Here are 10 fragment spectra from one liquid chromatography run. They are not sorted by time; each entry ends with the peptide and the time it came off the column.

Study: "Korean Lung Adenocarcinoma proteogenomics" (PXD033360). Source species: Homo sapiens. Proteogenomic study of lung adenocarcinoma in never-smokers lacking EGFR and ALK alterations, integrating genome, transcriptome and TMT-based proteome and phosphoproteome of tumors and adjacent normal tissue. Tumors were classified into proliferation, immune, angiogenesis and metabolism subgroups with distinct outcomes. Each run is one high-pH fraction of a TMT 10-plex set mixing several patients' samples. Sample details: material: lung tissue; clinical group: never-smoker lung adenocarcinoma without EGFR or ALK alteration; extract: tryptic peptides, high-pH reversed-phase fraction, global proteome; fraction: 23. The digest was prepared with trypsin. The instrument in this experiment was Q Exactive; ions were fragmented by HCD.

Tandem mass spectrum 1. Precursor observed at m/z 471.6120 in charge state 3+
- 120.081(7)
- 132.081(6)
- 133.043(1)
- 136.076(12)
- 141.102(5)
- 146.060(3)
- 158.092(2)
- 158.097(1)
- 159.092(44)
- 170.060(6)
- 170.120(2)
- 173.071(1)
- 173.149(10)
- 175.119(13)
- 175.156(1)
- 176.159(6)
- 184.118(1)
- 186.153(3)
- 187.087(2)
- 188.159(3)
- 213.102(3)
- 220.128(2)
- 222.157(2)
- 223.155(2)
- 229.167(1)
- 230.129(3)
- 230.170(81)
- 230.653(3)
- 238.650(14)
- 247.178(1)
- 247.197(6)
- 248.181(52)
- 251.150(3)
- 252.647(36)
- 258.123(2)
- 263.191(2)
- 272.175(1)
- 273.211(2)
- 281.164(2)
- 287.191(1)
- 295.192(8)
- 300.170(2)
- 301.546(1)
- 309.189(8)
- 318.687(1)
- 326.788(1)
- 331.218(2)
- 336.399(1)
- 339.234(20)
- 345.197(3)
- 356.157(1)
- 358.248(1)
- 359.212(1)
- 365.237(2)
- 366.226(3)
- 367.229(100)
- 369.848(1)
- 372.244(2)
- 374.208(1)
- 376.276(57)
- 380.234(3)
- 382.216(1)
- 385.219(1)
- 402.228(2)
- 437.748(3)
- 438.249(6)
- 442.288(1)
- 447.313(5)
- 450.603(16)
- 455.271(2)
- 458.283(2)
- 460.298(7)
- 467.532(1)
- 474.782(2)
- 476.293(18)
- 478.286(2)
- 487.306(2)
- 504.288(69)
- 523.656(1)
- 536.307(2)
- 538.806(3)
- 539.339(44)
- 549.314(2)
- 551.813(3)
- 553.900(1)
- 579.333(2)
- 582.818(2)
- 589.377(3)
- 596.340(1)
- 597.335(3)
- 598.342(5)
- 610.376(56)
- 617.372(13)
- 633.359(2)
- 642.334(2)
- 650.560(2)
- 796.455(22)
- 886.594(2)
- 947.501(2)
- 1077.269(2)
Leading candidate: [TMT6plex]-HHLWAYK[TMT6plex]
Certainty: confident
Alternative assignments: nothing close
Assigned peaks: 367.23 is b(1); 230.17 is whole tag; 504.29 is b(2); 376.28 is y(1); 610.38 is y(3); 539.34 is y(2); 159.09 is imm(W); 252.65 is b(2)++; 796.46 is y(4); 339.23 is a(1); 476.29 is a(2); 617.37 is b(3); 136.08 is imm(Y); 309.19 is b(3)++; 230.13 is internal-WA-CO; 589.38 is a(3); 251.15 is internal-HL; 437.75 is b(5)++; 402.23 is b(4)++; 455.27 is y(5)++; 258.12 is internal-WA; 223.16 is internal-HL-CO; 300.17 is internal-LW; 184.12 is b(1)++; 272.18 is internal-LW-CO
RT (min): 100.1

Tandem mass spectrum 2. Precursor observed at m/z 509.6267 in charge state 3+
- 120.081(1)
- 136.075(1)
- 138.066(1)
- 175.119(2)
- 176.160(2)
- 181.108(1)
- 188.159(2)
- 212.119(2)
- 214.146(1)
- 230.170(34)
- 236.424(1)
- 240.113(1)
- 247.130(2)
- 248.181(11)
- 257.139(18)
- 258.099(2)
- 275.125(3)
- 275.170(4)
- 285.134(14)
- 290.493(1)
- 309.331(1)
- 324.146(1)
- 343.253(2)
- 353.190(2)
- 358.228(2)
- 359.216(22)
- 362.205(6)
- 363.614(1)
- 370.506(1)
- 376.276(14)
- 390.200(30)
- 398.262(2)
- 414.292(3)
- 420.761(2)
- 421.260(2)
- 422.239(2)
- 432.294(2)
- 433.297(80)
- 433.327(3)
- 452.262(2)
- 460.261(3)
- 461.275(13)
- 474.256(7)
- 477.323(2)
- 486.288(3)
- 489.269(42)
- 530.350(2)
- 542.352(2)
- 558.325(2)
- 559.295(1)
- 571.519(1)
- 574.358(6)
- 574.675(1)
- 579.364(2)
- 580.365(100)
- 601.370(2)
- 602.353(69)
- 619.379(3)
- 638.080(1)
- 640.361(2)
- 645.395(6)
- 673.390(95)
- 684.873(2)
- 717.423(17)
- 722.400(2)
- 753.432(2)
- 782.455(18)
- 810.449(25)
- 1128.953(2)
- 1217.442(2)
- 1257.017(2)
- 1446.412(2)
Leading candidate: [TMT6plex]-C[Carbamidomethyl]VLAHHFGK[TMT6plex]
Certainty: confident
Alternative assignments: nothing close
Assigned peaks: 580.37 is y(3); 673.39 is b(4); 433.30 is y(2); 602.35 is b(3); 489.27 is b(2); 230.17 is whole tag; 390.20 is b(1); 810.45 is b(5); 359.22 is y(4)++; 782.46 is a(5); 257.14 is internal-HF-CO; 717.42 is y(4); 285.13 is internal-HF; 376.28 is y(1); 461.28 is a(2); 474.26 is b(6)++; 362.21 is a(1); 645.40 is a(4); 574.36 is a(3); 275.13 is internal-HH; 247.13 is internal-HH-CO; 120.08 is imm(F)
RT (min): 100.0

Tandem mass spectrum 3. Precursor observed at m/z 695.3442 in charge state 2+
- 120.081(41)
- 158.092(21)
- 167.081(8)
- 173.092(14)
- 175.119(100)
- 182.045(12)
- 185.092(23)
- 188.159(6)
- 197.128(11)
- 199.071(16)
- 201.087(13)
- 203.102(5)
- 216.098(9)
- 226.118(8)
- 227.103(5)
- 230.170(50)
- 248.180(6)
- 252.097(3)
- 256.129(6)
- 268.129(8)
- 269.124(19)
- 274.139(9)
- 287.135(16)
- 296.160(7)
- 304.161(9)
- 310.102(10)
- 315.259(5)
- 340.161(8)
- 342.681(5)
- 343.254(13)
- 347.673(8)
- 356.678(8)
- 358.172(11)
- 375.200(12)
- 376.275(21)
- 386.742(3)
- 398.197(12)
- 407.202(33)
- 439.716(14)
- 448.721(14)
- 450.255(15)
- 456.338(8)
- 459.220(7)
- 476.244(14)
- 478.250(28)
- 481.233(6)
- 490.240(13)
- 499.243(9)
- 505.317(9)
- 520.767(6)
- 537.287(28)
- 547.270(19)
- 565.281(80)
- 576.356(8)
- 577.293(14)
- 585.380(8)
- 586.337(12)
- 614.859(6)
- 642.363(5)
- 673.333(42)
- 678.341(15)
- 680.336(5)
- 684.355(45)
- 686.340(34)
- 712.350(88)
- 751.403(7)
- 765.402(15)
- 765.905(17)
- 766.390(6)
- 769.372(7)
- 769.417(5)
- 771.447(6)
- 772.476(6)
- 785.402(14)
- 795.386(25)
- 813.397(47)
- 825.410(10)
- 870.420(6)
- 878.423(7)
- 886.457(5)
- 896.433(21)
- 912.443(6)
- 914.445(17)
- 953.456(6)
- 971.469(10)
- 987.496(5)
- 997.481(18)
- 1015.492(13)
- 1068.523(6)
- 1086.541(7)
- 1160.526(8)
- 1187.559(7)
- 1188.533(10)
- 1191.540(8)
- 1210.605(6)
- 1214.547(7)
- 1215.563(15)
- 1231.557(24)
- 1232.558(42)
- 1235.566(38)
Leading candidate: [TMT6plex]-GYN[Deamidated]FTTTAER
Certainty: confident
Alternative assignments: nothing close
Assigned peaks: 175.12 is y(1); 712.35 is b(4); 565.28 is b(3); 230.17 is whole tag; 813.40 is b(5); 684.36 is a(4); 120.08 is imm(F); 686.34 is p-H2O++; 537.29 is a(3); 795.39 is b(5)-H2O; 185.09 is internal-TT-H2O; 158.09 is y(1)-NH3; 896.43 is b(6)-H2O; 547.27 is b(3)-H2O; 997.48 is b(7)-H2O; 914.45 is b(6); 287.14 is y(2)-NH3; 450.26 is b(2); 1215.56 is b(9); 678.34 is y(6); 173.09 is internal-TA; 476.24 is y(4); 577.29 is y(5); 785.40 is a(5); 1015.49 is b(7); 201.09 is internal-AE; 375.20 is y(3); 358.17 is y(3)-NH3; 825.41 is y(7); 274.14 is internal-TTA; 304.16 is y(2); 459.22 is y(4)-NH3; 256.13 is internal-TTA-H2O; 1068.52 is b(8)-H2O; 203.10 is internal-TT; 987.50 is a(7)
RT (min): 120.7

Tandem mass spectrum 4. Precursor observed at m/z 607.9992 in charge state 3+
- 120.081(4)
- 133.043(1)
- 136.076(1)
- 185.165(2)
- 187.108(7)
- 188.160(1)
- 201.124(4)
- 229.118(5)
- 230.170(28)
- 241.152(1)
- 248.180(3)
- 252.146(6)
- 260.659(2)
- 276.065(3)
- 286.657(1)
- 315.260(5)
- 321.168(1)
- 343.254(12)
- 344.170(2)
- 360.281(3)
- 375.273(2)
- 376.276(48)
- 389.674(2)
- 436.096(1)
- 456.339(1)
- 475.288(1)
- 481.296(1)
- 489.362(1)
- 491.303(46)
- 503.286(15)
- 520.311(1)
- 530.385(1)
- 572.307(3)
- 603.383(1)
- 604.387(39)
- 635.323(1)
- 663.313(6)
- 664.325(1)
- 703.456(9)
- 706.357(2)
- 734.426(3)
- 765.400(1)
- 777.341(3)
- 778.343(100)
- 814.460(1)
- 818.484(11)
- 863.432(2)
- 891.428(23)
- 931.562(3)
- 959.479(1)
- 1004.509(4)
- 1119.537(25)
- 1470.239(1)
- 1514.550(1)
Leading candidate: [TMT6plex]-IC[Carbamidomethyl]C[Carbamidomethyl]DILDVLDK[TMT6plex]
Certainty: confident
Alternative assignments: nothing close
Assigned peaks: 778.34 is b(4); 376.28 is y(1); 491.30 is y(2); 604.39 is y(3); 230.17 is whole tag; 1119.54 is b(7); 891.43 is b(5); 503.29 is b(2); 343.25 is b(1); 818.48 is y(5); 703.46 is y(4); 663.31 is b(3); 315.26 is a(1); 229.12 is internal-DI; 1004.51 is b(6); 201.12 is internal-DI-CO; 276.07 is internal-C[Carbamidomethyl]D; 931.56 is y(6); 863.43 is a(5); 635.32 is a(3); 436.10 is internal-C[Carbamidomethyl]C[Carbamidomethyl]D; 475.29 is a(2); 133.04 is imm(C(cam))
RT (min): 174.3

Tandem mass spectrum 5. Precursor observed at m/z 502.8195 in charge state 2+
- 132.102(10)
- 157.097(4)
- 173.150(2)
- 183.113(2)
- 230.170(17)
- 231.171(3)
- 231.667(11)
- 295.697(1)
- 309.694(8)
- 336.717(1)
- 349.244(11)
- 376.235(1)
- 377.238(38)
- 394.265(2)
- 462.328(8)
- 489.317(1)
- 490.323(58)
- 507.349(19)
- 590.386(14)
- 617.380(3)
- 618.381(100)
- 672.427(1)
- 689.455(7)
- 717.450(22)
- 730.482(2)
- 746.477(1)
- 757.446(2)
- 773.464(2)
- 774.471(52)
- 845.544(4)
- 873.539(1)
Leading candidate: [TMT6plex]-FIQVGVI
Certainty: confident
Alternative assignments: nothing close
Assigned peaks: 618.38 is b(3); 490.32 is b(2); 774.47 is b(5); 377.24 is b(1); 717.45 is b(4); 230.17 is whole tag; 590.39 is a(3); 349.24 is a(1); 132.10 is y(1); 462.33 is a(2); 689.46 is a(4); 157.10 is internal-VG; 845.54 is a(6); 231.17 is y(2); 757.45 is b(5)-NH3; 873.54 is b(6); 746.48 is a(5)
RT (min): 176.9

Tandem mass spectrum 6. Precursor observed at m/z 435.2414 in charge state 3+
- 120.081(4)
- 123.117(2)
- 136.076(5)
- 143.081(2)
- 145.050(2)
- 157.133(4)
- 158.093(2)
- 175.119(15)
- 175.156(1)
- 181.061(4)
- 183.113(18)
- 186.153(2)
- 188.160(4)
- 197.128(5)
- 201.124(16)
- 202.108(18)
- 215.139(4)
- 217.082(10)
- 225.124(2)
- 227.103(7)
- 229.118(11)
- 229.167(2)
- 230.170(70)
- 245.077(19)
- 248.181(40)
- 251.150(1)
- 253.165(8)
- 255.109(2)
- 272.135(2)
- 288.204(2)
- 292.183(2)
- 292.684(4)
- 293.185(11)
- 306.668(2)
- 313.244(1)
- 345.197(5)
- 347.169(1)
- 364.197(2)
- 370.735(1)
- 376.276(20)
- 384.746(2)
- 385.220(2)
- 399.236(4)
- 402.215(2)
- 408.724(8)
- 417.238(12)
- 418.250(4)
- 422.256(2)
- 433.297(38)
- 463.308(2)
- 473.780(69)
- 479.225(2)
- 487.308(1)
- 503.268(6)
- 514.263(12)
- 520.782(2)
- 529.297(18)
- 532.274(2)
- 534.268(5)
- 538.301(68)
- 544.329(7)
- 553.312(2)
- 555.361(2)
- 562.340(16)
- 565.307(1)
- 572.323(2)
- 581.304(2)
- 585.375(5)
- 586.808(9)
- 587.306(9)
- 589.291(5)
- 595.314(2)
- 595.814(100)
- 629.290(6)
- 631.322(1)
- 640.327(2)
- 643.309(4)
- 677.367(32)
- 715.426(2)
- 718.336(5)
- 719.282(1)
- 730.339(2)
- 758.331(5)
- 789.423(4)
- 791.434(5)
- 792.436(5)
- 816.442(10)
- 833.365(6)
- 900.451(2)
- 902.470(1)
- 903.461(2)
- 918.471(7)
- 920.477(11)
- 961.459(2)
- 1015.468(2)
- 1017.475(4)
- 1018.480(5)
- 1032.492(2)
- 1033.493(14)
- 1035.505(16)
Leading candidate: LDELRDEGK[TMT6plex]
Certainty: confident
Alternative assignments: nothing close
Assigned peaks: 595.81 is y(8)++; 230.17 is whole tag; 473.78 is y(6)++; 538.30 is y(7)++; 433.30 is y(2); 677.37 is y(4); 376.28 is y(1); 245.08 is internal-DE; 529.30 is y(7)-H2O++; 562.34 is y(3); 201.12 is a(2); 514.26 is internal-DELR; 417.24 is y(5)++; 229.12 is b(2); 816.44 is y(5)-NH3; 217.08 is internal-DE-CO; 587.31 is y(8)-NH3++; 586.81 is y(8)-H2O++; 408.72 is y(5)-NH3++; 544.33 is y(3)-H2O; 399.24 is internal-ELR; 385.22 is internal-LRD; 272.14 is internal-RD
RT (min): 88.5

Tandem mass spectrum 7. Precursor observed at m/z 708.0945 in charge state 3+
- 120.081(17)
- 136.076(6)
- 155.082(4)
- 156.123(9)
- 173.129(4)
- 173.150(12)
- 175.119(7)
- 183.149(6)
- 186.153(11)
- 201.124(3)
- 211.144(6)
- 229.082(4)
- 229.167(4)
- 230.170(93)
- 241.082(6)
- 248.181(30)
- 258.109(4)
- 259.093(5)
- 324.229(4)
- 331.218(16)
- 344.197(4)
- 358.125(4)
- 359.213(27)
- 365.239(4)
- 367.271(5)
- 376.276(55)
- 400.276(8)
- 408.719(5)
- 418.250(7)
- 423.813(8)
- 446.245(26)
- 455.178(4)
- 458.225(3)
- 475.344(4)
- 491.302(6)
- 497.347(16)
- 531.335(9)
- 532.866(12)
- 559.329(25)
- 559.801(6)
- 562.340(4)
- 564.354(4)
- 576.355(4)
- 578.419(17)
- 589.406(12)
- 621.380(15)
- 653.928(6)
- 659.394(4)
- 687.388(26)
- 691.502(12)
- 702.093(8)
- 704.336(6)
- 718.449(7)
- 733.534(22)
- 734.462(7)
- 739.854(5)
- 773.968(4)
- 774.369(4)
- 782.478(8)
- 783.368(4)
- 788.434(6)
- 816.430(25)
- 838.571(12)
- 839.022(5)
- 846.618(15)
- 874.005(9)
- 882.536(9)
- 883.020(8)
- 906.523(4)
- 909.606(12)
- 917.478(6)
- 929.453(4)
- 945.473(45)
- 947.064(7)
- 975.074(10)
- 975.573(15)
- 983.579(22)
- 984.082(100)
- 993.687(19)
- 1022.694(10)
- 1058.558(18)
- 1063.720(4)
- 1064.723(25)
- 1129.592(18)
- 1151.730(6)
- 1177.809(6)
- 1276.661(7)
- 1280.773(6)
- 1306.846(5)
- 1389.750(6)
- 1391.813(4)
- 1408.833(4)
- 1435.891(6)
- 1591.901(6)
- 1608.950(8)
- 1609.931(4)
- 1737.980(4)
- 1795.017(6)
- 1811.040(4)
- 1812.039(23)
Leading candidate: [TMT6plex]-ESLQEEIAFLK[TMT6plex]K[TMT6plex]
Certainty: confident
Alternative assignments: nothing close
Assigned peaks: 230.17 is whole tag; 376.28 is y(1); 945.47 is b(6); 359.21 is b(1); 446.25 is b(2); 687.39 is b(4); 559.33 is b(3); 1064.72 is y(5); 816.43 is b(5); 733.53 is y(2); 993.69 is y(4); 1129.59 is b(8); 1058.56 is b(7); 120.08 is imm(F); 331.22 is a(1); 497.35 is y(4)++; 846.62 is y(3); 589.41 is y(6)++; 532.87 is y(5)++; 882.54 is y(11)++; 531.34 is a(3); 874.01 is b(11)++; 702.09 is p-H2O+++; 423.81 is y(3)++; 782.48 is y(9)++; 1276.66 is b(9); 418.25 is a(2); 718.45 is y(8)++; 1435.89 is y(8); 1177.81 is y(6); 917.48 is a(6); 788.43 is a(5); 653.93 is y(7)++; 1389.75 is b(10); 241.08 is internal-EE-H2O; 259.09 is internal-EE; 367.27 is y(2)++; 839.02 is y(10)++; 1306.85 is y(7); 773.97 is y(9)-NH3++; 258.11 is internal-QE; 173.13 is internal-SL-CO; 659.39 is a(4); 201.12 is internal-SL; 458.23 is internal-SLQE
RT (min): 158.5

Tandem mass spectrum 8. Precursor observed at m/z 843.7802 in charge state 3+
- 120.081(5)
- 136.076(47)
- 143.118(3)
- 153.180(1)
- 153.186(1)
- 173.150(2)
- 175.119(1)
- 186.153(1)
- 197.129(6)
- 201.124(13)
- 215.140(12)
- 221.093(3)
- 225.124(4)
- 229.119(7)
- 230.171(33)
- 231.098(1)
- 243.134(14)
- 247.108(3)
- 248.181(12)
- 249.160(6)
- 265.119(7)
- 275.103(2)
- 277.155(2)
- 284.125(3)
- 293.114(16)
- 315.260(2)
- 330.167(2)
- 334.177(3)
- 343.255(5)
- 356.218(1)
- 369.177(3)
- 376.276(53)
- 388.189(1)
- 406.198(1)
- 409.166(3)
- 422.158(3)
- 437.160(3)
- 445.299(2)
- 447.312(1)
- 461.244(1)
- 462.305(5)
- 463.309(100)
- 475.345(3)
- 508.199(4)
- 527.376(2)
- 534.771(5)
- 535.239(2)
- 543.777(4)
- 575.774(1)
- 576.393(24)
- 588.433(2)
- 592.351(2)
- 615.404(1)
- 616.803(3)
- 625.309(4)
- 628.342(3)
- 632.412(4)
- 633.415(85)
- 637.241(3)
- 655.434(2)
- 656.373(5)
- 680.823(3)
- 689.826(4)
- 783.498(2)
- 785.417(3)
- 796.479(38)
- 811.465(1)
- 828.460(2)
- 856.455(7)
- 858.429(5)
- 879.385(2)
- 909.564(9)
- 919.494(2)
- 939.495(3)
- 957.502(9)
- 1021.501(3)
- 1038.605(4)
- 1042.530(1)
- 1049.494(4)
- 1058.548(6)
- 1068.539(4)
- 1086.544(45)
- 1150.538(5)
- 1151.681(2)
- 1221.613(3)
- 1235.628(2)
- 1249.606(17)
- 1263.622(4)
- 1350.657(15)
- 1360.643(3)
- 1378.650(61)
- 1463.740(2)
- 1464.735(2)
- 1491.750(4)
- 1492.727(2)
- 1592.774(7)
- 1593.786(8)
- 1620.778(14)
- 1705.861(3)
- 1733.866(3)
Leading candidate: DITGLREATEYEIELYGISK[TMT6plex]
Certainty: confident
Alternative assignments: nothing close
Assigned peaks: 463.31 is y(2); 633.42 is y(4); 1378.65 is b(12); 376.28 is y(1); 136.08 is imm(Y); 1086.54 is b(10); 796.48 is y(5); 230.17 is whole tag; 576.39 is y(3); 1249.61 is b(11); 293.11 is internal-EY; 1350.66 is a(12); 243.13 is internal-EI; 1620.78 is b(14); 201.12 is a(2); 215.14 is internal-IT; 909.56 is y(6); 957.50 is b(9); 1593.79 is a(14) M+1; 265.12 is internal-EY-CO; 229.12 is b(2); 1592.77 is a(14); 856.46 is b(8); 197.13 is internal-IT-H2O; 1058.55 is a(10); 249.16 is internal-LY-CO; 534.77 is b(10)-H2O++; 858.43 is b(15)-H2O++; 656.37 is b(6); 1038.61 is y(7); 689.83 is b(12)++; 225.12 is internal-EI-H2O; 543.78 is b(10)++; 1068.54 is b(10)-H2O; 625.31 is b(11)++; 1733.87 is b(15); 939.50 is b(9)-H2O; 1221.61 is a(11); 785.42 is b(7); 680.82 is b(12)-H2O++; 1705.86 is a(15); 369.18 is b(4)-H2O; 221.09 is internal-YG; 1360.64 is b(12)-H2O; 422.16 is internal-EYE; 334.18 is internal-LYG; 330.17 is b(3); 445.30 is y(2)-H2O; 277.16 is internal-LY; 828.46 is a(8); 275.10 is internal-EY-H2O; 535.24 is internal-EYEI; 1151.68 is y(8); 231.10 is internal-TE; 388.19 is internal-YEI-H2O; 406.20 is internal-YEI; 615.40 is y(4)-H2O; 356.22 is internal-IEL
RT (min): 171.1

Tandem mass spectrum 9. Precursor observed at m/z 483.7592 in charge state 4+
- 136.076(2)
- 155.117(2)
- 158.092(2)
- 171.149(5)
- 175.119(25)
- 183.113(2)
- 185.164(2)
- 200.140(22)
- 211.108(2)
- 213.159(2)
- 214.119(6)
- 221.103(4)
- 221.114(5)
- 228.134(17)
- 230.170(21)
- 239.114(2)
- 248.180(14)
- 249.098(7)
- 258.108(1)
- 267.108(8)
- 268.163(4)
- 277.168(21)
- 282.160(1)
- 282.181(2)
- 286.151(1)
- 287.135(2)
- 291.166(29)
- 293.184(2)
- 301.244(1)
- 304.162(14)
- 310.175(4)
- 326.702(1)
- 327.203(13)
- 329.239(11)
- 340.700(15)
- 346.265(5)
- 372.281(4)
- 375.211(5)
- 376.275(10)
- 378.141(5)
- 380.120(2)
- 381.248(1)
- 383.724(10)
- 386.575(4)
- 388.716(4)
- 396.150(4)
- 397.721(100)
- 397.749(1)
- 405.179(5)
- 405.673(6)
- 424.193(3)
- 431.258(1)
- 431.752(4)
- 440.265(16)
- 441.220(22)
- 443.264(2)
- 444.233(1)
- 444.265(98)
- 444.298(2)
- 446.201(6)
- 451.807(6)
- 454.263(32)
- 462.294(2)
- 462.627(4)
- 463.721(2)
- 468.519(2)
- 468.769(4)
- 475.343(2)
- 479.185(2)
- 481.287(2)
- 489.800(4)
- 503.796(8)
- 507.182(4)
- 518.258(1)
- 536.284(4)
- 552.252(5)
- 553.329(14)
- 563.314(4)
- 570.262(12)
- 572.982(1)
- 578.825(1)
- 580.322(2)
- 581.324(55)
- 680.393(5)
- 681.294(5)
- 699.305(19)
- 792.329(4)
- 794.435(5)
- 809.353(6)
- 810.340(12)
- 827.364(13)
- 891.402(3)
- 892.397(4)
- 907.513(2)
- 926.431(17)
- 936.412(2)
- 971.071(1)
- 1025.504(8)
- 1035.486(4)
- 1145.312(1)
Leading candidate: [TMT6plex]-VDHVNLVVQEEHER
Certainty: confident
Alternative assignments: nothing close
Assigned peaks: 397.72 is b(5)++; 444.27 is b(2); 581.32 is b(3); 454.26 is b(6)++; 291.17 is b(3)++; 175.12 is y(1); 200.14 is internal-NL-CO; 441.22 is y(3); 230.17 is whole tag; 699.31 is y(5); 926.43 is y(7); 228.13 is internal-NL; 340.70 is b(4)++; 304.16 is y(2); 553.33 is b(8)++; 327.20 is internal-VNL; 827.36 is y(6); 570.26 is y(4); 810.34 is y(6)-NH3; 329.24 is b(1); 1025.50 is y(8); 267.11 is internal-EH; 503.80 is b(7)++; 249.10 is internal-EH-H2O; 214.12 is internal-VN; 405.67 is y(6)-NH3++; 809.35 is y(6)-H2O; 378.14 is internal-EEH-H2O; 221.11 is y(3)++; 680.39 is b(4); 552.25 is y(4)-H2O; 681.29 is y(5)-H2O; 794.44 is b(5); 405.18 is y(6)-H2O++; 388.72 is b(5)-H2O++; 563.31 is b(3)-H2O; 396.15 is internal-EEH; 424.19 is y(3)-NH3; 185.16 is internal-LV-CO; 463.72 is y(7)++; 287.14 is y(2)-NH3; 239.11 is internal-EH-CO; 158.09 is y(1)-NH3; 213.16 is internal-LV; 907.51 is b(6); 301.24 is a(1); 282.16 is b(3)-H2O++; 258.11 is internal-QE; 286.15 is y(2)-H2O
RT (min): 104.0

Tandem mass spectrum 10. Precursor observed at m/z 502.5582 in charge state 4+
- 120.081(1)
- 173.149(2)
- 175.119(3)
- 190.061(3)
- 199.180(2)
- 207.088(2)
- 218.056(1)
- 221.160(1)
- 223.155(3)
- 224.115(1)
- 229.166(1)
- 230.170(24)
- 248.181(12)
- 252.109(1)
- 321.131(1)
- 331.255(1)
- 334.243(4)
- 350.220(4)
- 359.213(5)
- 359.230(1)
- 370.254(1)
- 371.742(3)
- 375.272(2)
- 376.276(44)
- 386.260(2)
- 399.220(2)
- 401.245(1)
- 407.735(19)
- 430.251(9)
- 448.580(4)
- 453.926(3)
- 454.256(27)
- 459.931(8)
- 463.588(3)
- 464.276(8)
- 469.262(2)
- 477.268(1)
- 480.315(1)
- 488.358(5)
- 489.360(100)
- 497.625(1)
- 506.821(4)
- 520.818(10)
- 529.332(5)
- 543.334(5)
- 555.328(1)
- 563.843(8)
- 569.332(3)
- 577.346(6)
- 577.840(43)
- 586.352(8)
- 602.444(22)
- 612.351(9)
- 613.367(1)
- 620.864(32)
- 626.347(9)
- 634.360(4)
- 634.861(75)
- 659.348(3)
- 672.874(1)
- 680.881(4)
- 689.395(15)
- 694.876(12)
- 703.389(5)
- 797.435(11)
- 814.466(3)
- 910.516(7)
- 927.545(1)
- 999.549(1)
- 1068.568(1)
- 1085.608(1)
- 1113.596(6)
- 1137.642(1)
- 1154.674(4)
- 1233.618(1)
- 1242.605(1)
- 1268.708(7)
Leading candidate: [TMT6plex]-EALRDLLNNHILK[TMT6plex]
Certainty: confident
Alternative assignments: nothing close
Assigned peaks: 489.36 is y(2); 634.86 is b(9)++; 376.28 is y(1); 577.84 is b(8)++; 230.17 is whole tag; 602.44 is y(3); 407.74 is b(5)++; 694.88 is b(10)-NH3++; 797.44 is b(5)-NH3; 520.82 is b(7)++; 430.25 is b(2); 626.35 is b(9)-NH3++; 464.28 is b(6)++; 1268.71 is b(9); 910.52 is b(6)-NH3; 543.33 is b(3); 359.21 is b(1); 703.39 is b(10)++; 1154.67 is b(8); 350.22 is b(4)++; 569.33 is b(8)-NH3++; 814.47 is b(5); 469.26 is b(10)+++; 399.22 is b(5)-NH3++; 252.11 is internal-NH; 370.25 is y(4)++; 224.12 is internal-NH-CO; 927.55 is b(6); 1137.64 is b(8)-NH3
RT (min): 150.5